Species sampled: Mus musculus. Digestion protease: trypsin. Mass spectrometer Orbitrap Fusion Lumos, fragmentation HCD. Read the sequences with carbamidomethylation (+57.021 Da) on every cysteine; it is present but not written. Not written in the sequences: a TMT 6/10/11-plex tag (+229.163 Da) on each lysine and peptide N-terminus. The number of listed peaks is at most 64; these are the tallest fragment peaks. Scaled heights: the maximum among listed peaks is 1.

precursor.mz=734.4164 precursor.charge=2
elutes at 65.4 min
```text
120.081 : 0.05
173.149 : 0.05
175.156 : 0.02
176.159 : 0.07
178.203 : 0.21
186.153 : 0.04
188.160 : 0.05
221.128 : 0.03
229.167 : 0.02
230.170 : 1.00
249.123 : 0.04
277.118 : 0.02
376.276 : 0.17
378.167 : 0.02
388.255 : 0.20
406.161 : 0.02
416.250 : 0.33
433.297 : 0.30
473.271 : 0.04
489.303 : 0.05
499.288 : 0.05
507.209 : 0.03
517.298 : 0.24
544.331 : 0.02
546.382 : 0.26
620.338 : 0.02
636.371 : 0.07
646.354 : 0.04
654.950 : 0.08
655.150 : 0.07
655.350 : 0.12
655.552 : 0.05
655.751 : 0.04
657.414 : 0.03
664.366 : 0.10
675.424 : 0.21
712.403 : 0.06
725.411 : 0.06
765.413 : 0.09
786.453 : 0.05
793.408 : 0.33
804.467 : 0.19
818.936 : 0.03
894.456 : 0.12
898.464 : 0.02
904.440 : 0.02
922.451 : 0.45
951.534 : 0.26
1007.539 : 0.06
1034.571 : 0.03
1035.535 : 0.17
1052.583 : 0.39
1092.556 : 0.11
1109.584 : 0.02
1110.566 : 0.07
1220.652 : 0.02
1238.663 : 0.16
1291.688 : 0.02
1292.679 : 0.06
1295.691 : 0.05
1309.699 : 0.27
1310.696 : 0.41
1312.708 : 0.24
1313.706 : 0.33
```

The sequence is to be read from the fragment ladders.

Precursor m/z = 734.4164, charge = 2+, neutral mass = 1466.818 Da.

In the y series, reading runs from the C-terminus and begins at water plus a proton (19.018):
y1 376.276: +357.258 = K(+229.16)
y2 433.297: +57.021 = G
y3 546.382: +113.085 = L/I
y4 675.424: +129.042 = E
y5 804.467: +129.043 = E
y6 951.534: +147.067 = F
y7 1052.583: +101.049 = T
Mass difference, last y ion to MH+: 415.24 = W with the terminal +229.16

b ions, from the N-terminus, starting at a proton (1.007):
b1 416.250: +415.243 = W with the terminal +229.16
b2 517.298: +101.048 = T
b3 664.366: +147.068 = F
b4 793.408: +129.042 = E
b5 922.451: +129.043 = E
b6 1035.535: +113.084 = L/I
b7 1092.556: +57.021 = G
MH+ - H2O - last b ion: 357.26 = K(+229.16)

Matched to WTFEELGK, 1466.818 Da calc. The mass differences alone cannot distinguish L from I.

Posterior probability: 99%
Ions assigned: 120.081 = immonium F; 221.128 = internal-TF-CO; 230.170 = intact tag; 249.123 = internal-TF; 277.118 = internal-FE; 376.276 = y1; 378.167 = internal-TFE; 388.255 = a1; 406.161 = internal-FEE; 416.250 = b1; 433.297 = y2; 489.303 = a2; 499.288 = b2-H2O; 507.209 = internal-TFEE; 517.298 = b2; 546.382 = y3; 636.371 = a3; 646.354 = b3-H2O; 657.414 = y4-H2O; 664.366 = b3; 675.424 = y4; 725.411 = precursor-H2O++; 765.413 = a4; 786.453 = y5-H2O; 793.408 = b4; 804.467 = y5; 894.456 = a5; 904.440 = b5-H2O; 922.451 = b5; 951.534 = y6; 1007.539 = a6; 1034.571 = y7-H2O; 1035.535 = b6; 1052.583 = y7; 1092.556 = b7